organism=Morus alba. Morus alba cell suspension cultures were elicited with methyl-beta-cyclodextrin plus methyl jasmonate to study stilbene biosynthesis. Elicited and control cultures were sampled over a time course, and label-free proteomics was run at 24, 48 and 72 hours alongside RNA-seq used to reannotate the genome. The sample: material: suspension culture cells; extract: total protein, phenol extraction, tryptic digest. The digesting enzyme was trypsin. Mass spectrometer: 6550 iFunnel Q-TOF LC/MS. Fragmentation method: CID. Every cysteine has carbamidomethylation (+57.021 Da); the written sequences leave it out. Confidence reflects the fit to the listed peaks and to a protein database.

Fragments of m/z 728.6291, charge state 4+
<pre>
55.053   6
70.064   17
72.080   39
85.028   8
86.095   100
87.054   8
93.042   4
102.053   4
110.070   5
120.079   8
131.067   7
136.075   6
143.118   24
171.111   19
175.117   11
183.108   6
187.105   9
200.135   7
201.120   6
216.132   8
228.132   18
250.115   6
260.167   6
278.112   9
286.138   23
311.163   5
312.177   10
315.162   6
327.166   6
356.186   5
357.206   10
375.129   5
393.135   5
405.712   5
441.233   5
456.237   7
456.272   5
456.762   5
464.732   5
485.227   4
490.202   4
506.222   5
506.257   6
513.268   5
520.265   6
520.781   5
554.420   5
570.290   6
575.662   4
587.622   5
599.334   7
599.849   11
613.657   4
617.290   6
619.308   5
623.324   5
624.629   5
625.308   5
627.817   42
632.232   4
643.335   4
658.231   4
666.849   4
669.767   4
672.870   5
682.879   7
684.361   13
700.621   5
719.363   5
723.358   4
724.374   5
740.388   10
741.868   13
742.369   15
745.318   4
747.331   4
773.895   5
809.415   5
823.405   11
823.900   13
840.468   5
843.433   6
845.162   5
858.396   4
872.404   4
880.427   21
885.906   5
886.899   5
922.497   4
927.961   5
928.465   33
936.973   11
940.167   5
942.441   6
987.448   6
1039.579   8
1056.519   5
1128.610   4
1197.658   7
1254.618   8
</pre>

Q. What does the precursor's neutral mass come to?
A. 2910.487 Da, obtained as 4 × (m/z − 1.00728).

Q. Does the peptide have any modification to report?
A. None to report.

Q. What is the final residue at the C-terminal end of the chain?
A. Arginine [R].

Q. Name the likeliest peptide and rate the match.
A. GIDVQQVSLVINYDLPTQPENYLHR, probability 99%

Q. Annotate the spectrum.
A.
- y1, 175.117
- y2, 312.177
- y7, 928.465
- y7++, 464.732
- y8, 1056.519
- y10, 1254.618
- y10++, 627.817
- y11++, 684.361
- y12++, 741.868
- y13++, 823.405
- y14++, 880.427
- y15++, 936.973
- b2, 171.111
- b3, 286.138
- b5, 513.268
- b7, 740.388
- b10, 1039.579
- y9-H2O++, 570.290
- y10-NH3++, 619.308
- y15-H2O++, 927.961
- b6-H2O, 623.324
- b7-NH3, 723.358
- b8-H2O, 809.415
- b9-H2O, 922.497
- a2, 143.118
- precursor-NH3++++, 724.374
- VQ internal, 228.132
- NY-CO internal, 250.115
- NY internal, 278.112
- PTQ internal, 327.166
- INYD internal, 506.222
- PENYL internal, 617.290
- immonium P, 70.064
- immonium V, 72.080
- immonium L/I, 86.095
- immonium N, 87.054
- immonium H, 110.070
- immonium Y, 136.075
- y12++ iso1, 742.369
- y13++ iso1, 823.900

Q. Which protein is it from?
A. RNA helicase (L484_027308, W9QUQ5, Morus notabilis), residues 786 to 810 (not unique: other genes encoding it, 2).